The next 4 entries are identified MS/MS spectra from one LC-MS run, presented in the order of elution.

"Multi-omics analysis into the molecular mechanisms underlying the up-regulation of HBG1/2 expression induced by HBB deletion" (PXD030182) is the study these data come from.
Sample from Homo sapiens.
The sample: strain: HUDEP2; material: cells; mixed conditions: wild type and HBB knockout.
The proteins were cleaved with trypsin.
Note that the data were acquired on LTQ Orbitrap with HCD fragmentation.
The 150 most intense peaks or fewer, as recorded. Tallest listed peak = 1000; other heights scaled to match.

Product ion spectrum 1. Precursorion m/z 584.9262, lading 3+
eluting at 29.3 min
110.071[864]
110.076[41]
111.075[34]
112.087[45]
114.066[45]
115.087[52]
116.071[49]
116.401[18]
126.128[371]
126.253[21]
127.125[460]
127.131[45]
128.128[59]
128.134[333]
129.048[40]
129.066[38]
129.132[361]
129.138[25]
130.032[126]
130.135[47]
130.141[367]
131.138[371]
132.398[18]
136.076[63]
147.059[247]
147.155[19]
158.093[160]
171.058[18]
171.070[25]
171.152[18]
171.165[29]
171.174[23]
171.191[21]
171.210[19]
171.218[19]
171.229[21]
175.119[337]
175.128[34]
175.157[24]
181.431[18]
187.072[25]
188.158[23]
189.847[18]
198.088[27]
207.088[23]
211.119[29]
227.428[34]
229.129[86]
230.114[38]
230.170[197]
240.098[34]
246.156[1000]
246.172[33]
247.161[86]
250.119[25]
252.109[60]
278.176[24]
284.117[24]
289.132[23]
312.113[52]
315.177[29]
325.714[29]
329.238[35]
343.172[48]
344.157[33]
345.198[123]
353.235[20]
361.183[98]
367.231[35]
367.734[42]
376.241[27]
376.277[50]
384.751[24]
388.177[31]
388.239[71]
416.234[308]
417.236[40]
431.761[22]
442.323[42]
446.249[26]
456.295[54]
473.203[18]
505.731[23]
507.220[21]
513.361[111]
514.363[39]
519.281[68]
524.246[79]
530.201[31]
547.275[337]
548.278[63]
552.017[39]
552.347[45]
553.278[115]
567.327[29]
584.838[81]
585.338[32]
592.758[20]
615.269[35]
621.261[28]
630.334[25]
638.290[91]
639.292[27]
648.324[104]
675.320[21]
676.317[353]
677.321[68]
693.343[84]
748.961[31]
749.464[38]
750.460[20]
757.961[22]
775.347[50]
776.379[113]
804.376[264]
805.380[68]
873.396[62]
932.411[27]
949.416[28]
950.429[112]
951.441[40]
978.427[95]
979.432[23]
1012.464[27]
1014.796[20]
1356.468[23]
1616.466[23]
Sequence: [+229.1629]-DAMEQC[+71.0371]HNYN[+0.9840]AR
Confidence in the match: 0.90
Species: Homo sapiens
Peaks accounted for:
y2 246.156
imm H 110.071
reporter 127.125
reporter 126.128
reporter 131.138
reporter 130.141
reporter 129.132
b4 676.317
b3 547.275
y1 175.119
reporter 128.134
b2 416.234
b5 804.376
whole tag 230.170
y1-17 158.093
b1 345.198
a5 776.379
a6 950.429
a4 648.324
y3 361.183
b6 978.427
y5 638.290
y2-17 229.129
y2+i 247.161
y4 524.246
a2 388.239
b5+i 805.380
a3 519.281
b4+i 677.321
b3+i 548.278
imm Y 136.076
int. HN 252.109
reporter 128.128
int. C[+71.0371]H 312.113
y6 775.347
y3-18 343.172
reporter 130.135
imm R-17 112.087
reporter 127.131
b2+i 417.236
b8^2 615.269
imm H+i 111.075
y3-17 344.157
y6^2 388.177
int. HNYN[+0.9840] 530.201
y5-17 621.261
y5+i 639.292
int. N[+0.9840]A 187.072
reporter 129.138
int. C[+71.0371]H-28 284.117
b6+i 979.432
y4-17 507.220

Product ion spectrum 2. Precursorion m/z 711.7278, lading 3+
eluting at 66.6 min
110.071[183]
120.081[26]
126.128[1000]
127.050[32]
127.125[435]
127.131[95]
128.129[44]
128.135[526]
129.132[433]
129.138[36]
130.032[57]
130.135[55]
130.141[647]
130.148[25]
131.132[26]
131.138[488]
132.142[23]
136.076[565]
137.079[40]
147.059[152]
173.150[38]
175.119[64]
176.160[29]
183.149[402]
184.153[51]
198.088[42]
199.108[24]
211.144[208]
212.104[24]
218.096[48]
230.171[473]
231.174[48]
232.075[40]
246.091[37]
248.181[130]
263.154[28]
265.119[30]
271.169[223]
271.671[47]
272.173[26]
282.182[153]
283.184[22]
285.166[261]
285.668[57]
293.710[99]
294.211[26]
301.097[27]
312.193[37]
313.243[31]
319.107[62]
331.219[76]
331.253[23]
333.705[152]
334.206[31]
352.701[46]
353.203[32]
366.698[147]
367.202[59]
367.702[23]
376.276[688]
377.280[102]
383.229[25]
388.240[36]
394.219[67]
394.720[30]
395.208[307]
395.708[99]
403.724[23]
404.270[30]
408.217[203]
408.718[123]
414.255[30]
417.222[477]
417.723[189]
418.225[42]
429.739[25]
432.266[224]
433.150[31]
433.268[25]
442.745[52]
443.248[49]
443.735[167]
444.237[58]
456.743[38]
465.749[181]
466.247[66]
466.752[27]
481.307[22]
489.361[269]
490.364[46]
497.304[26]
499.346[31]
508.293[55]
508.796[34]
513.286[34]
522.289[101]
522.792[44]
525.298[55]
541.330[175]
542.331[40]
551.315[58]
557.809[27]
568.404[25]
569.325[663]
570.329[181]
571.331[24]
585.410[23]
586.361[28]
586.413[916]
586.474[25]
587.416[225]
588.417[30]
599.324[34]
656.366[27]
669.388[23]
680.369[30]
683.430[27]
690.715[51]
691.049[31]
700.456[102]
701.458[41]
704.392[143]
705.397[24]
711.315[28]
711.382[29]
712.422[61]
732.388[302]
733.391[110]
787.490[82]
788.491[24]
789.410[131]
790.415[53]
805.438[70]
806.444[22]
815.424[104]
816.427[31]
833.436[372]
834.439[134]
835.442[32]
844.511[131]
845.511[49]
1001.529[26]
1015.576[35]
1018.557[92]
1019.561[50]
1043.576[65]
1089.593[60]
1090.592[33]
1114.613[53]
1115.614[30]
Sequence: [+229.1629]-TTHYTPLAC[+71.0371]GSNPLK[+229.1629] via the M+1 peak
Confidence in the match: 0.90
Species: Homo sapiens
Peaks accounted for:
reporter 126.128
y3 586.413
y1 376.276
b3 569.325
reporter 130.141
imm Y 136.076
reporter 128.135
reporter 131.138
b5^2 417.222
whole tag 230.171
reporter 127.125
reporter 129.132
int. PL-28 183.149
b5 833.436
b4 732.388
y2 489.361
b3^2 285.166
y3+i 587.416
b2 432.266
int. PL 211.144
b5-18^2 408.217
b5^2+i 417.723
imm H 110.071
b3+i 570.329
b6^2 465.749
a3 541.330
int. PLA 282.182
b4^2 366.698
a4 704.392
b5+i 834.439
y6 844.511
b5-18^2+i 408.718
b4+i 733.391
b5-18 815.424
y4 700.456
y1+i 377.280
b7^2 522.289
y3^2 293.710
reporter 127.131
y7 1018.557
y5 787.490
b1 331.219
a5 805.438
b6^2+i 466.247
b7 1043.576
int. C[+71.0371]GS 319.107
y8 1089.593
b4^2+i 367.202
b3-18 551.315
b3^2+i 285.668
reporter 130.135
b8 1114.613
int. PL-28+i 184.153
y7+i 1019.561
y6+i 845.511
whole tag+i 231.174
int. AC[+71.0371]-28 218.096
y2+i 490.364
reporter 128.129
b7^2+i 522.792
b5^2+2i 418.225
y4+i 701.458
int. C[+71.0371]G 232.075
a3+i 542.331
imm Y+i 137.079
b6-18^2 456.743
int. TPL 312.193
int. AC[+71.0371] 246.091
reporter 129.138
a7 1015.576
b7-18^2 513.286
y8+i 1090.592
b5+2i 835.442
b5-18+i 816.427
int. C[+71.0371]GSN 433.150
int. YT 265.119
a2 404.270
b2-18 414.255
y3+2i 588.417
b8+i 1115.614
y4-17 683.430
b6^2+2i 466.752
int. C[+71.0371]GS-18 301.097
b8^2 557.809
y7-17 1001.529
y3^2+i 294.211
reporter 131.132
b2+i 433.268
int. TPLA 383.229
y3-18 568.404
reporter 130.148
y5+i 788.491
int. TP 199.108
int. NP 212.104
a4+i 705.397
b3+2i 571.331
b4^2+2i 367.702
reporter+i 132.142
int. PLA+i 283.184
a5+i 806.444

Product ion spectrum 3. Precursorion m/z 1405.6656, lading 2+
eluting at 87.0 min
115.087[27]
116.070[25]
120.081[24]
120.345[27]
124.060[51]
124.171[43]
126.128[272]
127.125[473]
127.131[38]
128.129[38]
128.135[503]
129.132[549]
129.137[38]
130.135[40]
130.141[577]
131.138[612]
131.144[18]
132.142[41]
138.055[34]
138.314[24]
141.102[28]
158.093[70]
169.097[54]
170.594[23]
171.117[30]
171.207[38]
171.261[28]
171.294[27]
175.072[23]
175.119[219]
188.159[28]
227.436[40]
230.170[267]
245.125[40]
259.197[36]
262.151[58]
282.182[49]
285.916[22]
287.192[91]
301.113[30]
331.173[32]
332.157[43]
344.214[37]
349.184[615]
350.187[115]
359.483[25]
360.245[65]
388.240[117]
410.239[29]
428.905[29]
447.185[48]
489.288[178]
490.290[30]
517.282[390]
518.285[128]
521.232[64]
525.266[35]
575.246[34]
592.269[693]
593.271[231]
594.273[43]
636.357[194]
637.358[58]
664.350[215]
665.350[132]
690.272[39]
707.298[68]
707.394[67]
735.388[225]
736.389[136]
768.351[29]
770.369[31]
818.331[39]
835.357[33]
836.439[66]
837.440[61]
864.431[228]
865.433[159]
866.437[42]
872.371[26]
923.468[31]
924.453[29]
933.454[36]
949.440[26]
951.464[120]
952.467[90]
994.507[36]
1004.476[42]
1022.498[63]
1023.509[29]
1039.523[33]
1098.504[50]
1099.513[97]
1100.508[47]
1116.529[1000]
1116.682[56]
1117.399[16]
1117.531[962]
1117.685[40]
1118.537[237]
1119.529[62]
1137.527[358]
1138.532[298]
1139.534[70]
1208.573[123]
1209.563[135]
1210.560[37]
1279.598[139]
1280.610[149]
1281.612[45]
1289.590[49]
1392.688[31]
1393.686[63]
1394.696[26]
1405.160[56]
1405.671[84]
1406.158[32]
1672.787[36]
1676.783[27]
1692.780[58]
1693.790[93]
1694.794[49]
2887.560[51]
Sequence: (+229.16)-GTEFAESADAALQGDPALQDAGDSSR via the M+2 peak
Confidence in the match: 0.95
Species: Homo sapiens
Peaks accounted for:
y11 1116.529
y11+i 1117.531
y6 592.269
y3 349.184
reporter 131.138
reporter 130.141
reporter 129.132
reporter 128.135
reporter 127.125
b3 517.282
b9 1137.527
b9+i 1138.532
reporter 126.128
whole tag 230.170
y11+2i 1118.537
y6+i 593.271
b6 864.431
b5 735.388
y1 175.119
b4 664.350
a4 636.357
a3 489.288
b6+i 865.433
b11+i 1280.610
b11 1279.598
b5+i 736.389
b4+i 665.350
b3+i 518.285
b10 1208.573
b7 951.464
b2 388.240
y3+i 350.187
y11-17 1099.513
b15+i 1693.790
b1 287.192
b7+i 952.467
y1-17 158.093
b9+2i 1139.534
y7 707.298
a5 707.394
a6 836.439
a2 360.245
y5 521.232
b12+i 1393.686
b8 1022.498
a6+i 837.440
a4+i 637.358
y2 262.151
b15 1692.780
int. PA 169.097
int. PAL 282.182
b15+2i 1694.794
y4-17 447.185
y11-17+i 1100.508
b11+2i 1281.612
y6+2i 594.273
y3-17 332.157
b6+2i 866.437
reporter+i 132.142
reporter 130.135
y2-17 245.125
y7-17 690.272
y8-17 818.331
reporter 129.137
reporter 127.131
reporter 128.129
b7-18 933.454
a8 994.507
a1 259.197
int. PALQD 525.266
y6-17 575.246
y8 835.357
y3-18 331.173
a7 923.468
b12 1392.688
a3+i 490.290
int. QGD 301.113
int. PALQ 410.239
b8+i 1023.509
int. PA-28 141.102
b12+2i 1394.696
imm F 120.081
int. SS 175.072
reporter 131.144

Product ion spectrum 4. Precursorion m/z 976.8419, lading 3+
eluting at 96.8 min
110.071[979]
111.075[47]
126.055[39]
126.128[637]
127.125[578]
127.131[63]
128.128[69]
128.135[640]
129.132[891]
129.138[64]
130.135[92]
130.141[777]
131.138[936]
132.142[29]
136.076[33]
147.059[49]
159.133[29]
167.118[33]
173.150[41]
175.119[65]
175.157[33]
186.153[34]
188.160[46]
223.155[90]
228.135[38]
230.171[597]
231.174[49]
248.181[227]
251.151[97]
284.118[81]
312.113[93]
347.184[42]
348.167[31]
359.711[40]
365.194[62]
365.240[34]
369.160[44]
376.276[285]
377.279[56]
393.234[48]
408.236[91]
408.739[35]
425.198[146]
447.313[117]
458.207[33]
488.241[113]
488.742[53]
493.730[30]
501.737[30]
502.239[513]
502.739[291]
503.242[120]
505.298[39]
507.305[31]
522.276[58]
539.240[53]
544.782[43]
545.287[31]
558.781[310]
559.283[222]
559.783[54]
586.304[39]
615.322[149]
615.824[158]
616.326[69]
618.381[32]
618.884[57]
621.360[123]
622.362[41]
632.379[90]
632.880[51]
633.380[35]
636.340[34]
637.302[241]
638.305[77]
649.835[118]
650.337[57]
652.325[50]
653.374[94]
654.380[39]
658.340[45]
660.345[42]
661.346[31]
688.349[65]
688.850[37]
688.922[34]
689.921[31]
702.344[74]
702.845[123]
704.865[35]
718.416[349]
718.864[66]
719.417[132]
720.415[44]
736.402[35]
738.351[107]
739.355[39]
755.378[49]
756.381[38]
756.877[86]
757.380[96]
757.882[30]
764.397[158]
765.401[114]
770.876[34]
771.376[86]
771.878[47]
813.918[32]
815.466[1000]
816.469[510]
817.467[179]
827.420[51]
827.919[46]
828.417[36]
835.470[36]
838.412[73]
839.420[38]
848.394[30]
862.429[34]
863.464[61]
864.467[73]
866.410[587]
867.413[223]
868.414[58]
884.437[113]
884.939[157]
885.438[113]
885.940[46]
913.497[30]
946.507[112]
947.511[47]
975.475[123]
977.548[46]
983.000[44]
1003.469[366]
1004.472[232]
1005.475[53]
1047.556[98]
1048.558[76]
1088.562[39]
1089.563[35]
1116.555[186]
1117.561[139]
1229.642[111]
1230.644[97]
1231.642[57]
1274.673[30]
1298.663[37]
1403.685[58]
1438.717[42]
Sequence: [+229.1629]-YEDTQHILC[+71.0371]HLNITMPPC[+71.0371]AK[+229.1629] via the M+1 peak
Confidence in the match: 0.90
Species: Homo sapiens
Peaks accounted for:
y5 815.466
imm H 110.071
reporter 131.138
reporter 129.132
reporter 130.141
reporter 128.135
reporter 126.128
whole tag 230.171
b5 866.410
reporter 127.125
b6^2 502.239
y5+i 816.469
b6 1003.469
y4 718.416
b7^2 558.781
b6^2+i 502.739
y1 376.276
b3 637.302
b6+i 1004.472
b5+i 867.413
b7^2+i 559.283
b7 1116.555
y5+2i 817.467
b8^2+i 615.824
b12^2+i 884.939
b8^2 615.322
int. LC[+71.0371]H 425.198
b7+i 1117.561
y4+i 719.417
a6 975.475
y3 621.360
b9^2+i 702.845
b6^2+2i 503.242
y2 447.313
b12^2+2i 885.438
b12^2 884.437
y6 946.507
b8 1229.642
b4 738.351
y7 1047.556
int. HI 251.151
b8+i 1230.644
int. C[+71.0371]H 312.113
reporter 130.135
y5^2 408.236
int. HI-28 223.155
b10^2+i 771.376
int. C[+71.0371]H-28 284.118
b3+i 638.305
y7+i 1048.558
b9^2 702.344
a5 838.412
b8^2+2i 616.326
reporter 128.128
reporter 129.138
reporter 127.131
int. HLN 365.194
b5+2i 868.414
b2 522.276
b9 1403.685
b8+2i 1231.642
y1+i 377.279
b7^2+2i 559.783
b6+2i 1005.475
int. C[+71.0371]HLN 539.240
b11^2 827.420
whole tag+i 231.174
b1 393.234
b10^2+2i 771.878
y6+i 947.511
imm H+i 111.075
b12^2+3i 885.940
b11^2+i 827.919
b14-17^2 983.000
int. PPC[+71.0371] 369.160
y4+2i 720.415
y3+i 622.362
y4^2 359.711
b4+i 739.355
a7 1088.562
a5+i 839.420
int. LN 228.135
b11^2+2i 828.417
y5^2+i 408.739
a7+i 1089.563
a1 365.240
b10^2 770.876
imm Y 136.076
b5-18 848.394
y9 1274.673
b6-17^2 493.730
reporter+i 132.142